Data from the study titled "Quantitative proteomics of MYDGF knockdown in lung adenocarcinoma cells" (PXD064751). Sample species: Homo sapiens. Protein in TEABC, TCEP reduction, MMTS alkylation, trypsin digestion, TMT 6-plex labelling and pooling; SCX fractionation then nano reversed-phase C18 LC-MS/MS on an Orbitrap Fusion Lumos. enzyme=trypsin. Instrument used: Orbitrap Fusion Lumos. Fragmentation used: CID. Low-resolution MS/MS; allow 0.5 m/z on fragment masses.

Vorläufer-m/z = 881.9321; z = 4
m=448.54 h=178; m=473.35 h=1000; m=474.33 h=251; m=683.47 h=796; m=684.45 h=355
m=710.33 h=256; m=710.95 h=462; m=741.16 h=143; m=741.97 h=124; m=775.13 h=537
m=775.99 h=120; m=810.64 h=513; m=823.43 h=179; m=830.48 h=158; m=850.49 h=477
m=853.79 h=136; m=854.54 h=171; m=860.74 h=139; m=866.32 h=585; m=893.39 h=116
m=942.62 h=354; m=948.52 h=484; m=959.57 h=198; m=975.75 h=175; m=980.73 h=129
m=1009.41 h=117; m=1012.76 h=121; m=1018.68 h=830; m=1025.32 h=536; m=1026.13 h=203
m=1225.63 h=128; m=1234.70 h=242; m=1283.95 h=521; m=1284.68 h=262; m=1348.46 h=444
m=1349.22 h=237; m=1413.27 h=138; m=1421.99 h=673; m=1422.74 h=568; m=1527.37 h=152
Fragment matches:
m/z 473.35: y2 +PK[+229.1629]
m/z 683.47: y4 +PL
m/z 830.48: y5 +M[+15.9949]
m/z 959.57: y6 +E
m/z 710.33: b10^2
m/z 775.13: b11^2 +E
m/z 810.64: b12^2 +A
m/z 853.79: b13^2 +S
m/z 975.75: b15^2 +DQ
m/z 1025.32: b16^2 +V
m/z 1283.95: b21^2
m/z 1348.46: b22^2 +E
m/z 1421.99: b23^2 +M[+15.9949]
m/z 474.33: y2 isotope
m/z 684.45: y4 isotope
Peptide: [+229.1629]-TREEEEDSTIEASDQVSDDTVEM[+15.9949]PLPK[+229.1629] [90%]
Modifications: a TMT 6/10/11-plex tag on the N-terminus, oxidation on M23 and a TMT 6/10/11-plex tag on K27
Calculated mass: 3523.6765 Da
Backbone bonds with an ion: 10 of 26
Protein: Nucleoprotein TPR (TPR, P12270)
Location: 1831-1857
Organism: Homo sapiens
Precursor neutral mass: 3523.699 Da